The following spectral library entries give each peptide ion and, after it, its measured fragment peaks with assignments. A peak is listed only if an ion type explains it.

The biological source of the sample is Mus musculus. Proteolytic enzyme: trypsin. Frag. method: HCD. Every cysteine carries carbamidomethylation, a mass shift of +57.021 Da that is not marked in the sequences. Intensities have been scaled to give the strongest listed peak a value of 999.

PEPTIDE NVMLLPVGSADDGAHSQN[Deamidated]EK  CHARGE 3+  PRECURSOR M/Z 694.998
[147.113,106] [y1], [169.133,366] [PV-CO internal], [183.149,114] [LP-CO internal], [186.124,829] [a2],
[197.128,181] [PV internal], [199.180,62] [LL-CO internal], [211.143,91] [LP internal], [214.118,532] [b2],
[217.137,190] [ML-CO internal], [227.175,54] [LL internal], [245.132,247] [ML internal], [254.150,84] [PVG internal],
[258.144,164] [y2-H2O], [276.155,263] [y2], [317.163,61] [a3], [345.159,569] [b3],
[358.216,65] [MLL internal], [391.182,124] [y3], [458.242,261] [b4], [527.243,59] [PVGSAD internal],
[571.321,53] [b5], [606.272,123] [y5], [658.772,205] [y13²⁺], [708.300,109] [y14²⁺],
[743.333,102] [y6], [747.826,150] [y15-H2O²⁺], [756.831,999] [y15²⁺], [813.374,212] [y16²⁺],
[871.389,178] [y8], [1259.514,72] [y12], [1316.536,331] [y13], [1415.604,94] [y14],
[1512.663,167] [y15]
ID confidence: 99%